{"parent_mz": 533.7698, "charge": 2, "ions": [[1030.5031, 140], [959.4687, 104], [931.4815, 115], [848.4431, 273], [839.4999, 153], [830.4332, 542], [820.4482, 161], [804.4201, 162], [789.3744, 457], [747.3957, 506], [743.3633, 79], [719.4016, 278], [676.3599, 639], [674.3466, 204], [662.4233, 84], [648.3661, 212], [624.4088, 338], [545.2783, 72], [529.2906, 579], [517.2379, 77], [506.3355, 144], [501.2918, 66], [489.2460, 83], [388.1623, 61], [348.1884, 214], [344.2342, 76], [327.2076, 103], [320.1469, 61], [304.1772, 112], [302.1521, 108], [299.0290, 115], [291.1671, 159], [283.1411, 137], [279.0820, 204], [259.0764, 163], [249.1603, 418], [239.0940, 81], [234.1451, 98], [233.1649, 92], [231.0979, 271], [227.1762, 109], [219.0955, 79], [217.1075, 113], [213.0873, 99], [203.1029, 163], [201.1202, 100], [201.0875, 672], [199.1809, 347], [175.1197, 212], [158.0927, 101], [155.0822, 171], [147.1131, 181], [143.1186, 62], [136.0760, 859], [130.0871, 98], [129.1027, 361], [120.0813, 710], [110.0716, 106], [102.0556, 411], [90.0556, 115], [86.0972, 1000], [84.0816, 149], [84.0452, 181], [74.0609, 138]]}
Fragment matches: 90.0556 y1 +A; 219.0955 y2 +E; 320.1469 y3 +T; 304.1772 b2 +RF; 529.2906 b5 +PGA; 676.3599 b6 +F; 747.3957 b7 +A; 848.4431 b8 +T; 489.2460 b9++ +E; 201.0875 y2-H2O; 830.4332 b8-H2O; 959.4687 b9-H2O; 501.2918 a5; 648.3661 a6; 719.4016 a7; 820.4482 a8; 302.1521 FPG internal; 74.0609 imm. T; 84.0452 imm. E-H2O; 102.0556 imm. E; 120.0813 imm. F
Suggested sequence: RFPGAFATEA
Confidence in the match: 99%
Modifications: none
Molecular formula: C49H71N13O14
Mass error: +0.7 ppm
Share of listed intensity explained: 42%
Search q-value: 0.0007
Source protein: Uncharacterized protein (SMACR_05514, A0A8S8ZXK1)
Location: 212-221
Stretches of unproven order: R1-F2, P3-A5

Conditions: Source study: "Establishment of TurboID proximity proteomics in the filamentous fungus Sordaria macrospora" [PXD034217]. Species of origin: Sordaria macrospora. Experimental condition: material: mycelium; medium: Sordaria Westergaard's medium with 50 nM biotin and 40 mg/L arginine; time: 4 days growth; treatment: biotin boost 10 µM, 30 min; extract: biotin affinity purification (Strep-Tactin). Proteins were digested with trypsin. The data come from Q Exactive HF. Where isotope peaks gave a fragment's charge, it was converted to its singly charged m/z.